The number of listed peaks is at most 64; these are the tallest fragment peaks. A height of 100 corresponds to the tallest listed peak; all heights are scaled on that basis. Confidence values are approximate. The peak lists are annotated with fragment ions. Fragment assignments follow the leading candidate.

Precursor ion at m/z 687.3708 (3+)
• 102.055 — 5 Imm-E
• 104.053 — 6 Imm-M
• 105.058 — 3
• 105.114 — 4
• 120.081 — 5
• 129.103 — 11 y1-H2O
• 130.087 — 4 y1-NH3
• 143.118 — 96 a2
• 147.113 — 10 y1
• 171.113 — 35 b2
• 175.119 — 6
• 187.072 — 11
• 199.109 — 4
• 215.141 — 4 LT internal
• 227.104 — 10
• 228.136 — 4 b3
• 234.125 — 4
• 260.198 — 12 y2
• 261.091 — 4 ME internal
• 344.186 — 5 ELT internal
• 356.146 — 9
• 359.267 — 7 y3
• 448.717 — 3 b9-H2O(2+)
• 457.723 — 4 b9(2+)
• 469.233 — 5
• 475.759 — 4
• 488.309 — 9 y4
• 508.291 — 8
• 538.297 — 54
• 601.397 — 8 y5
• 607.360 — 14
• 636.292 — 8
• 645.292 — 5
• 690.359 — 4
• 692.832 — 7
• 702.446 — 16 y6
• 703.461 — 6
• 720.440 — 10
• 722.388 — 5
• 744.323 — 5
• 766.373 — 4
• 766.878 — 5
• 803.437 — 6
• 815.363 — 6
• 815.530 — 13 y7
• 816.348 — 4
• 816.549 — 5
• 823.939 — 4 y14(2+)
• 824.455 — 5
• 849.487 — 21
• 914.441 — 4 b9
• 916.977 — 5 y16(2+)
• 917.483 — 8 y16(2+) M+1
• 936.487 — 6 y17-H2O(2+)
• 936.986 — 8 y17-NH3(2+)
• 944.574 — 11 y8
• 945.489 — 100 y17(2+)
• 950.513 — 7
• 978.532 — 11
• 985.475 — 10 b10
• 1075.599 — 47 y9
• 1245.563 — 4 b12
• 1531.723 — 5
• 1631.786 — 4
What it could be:
1. AVGGEDRQTAMELTIEVLK, 90%
Mods: none
Precursor mass error: +13.9 ppm
Intensity explained: 63%
Bond coverage: 13 of 18
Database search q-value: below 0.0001
Observed mass: 2059.091 Da
Stretches of unproven order: A1-V2, G4-E5, D6-T9
Another precursor seems to contribute: EGLPEEIVYAVR, charge 2, m/z 687.87; its peaks: y1 175.119, b2 187.072, y4 508.291, y5 607.360, y6 720.440, y7 849.487, y8 978.532

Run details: Source species: Desulfofundulus sp. TPOSR. Experimental condition: strain: TPOSR (DSM 110707); genome: GCF_011393055.1; material: cells; treatment: lactate (20 mM) as electron donor; time: mid-exponential phase. Digest: trypsin. The measurements used Orbitrap Exploris 480 as the mass spectrometer and HCD for fragmentation.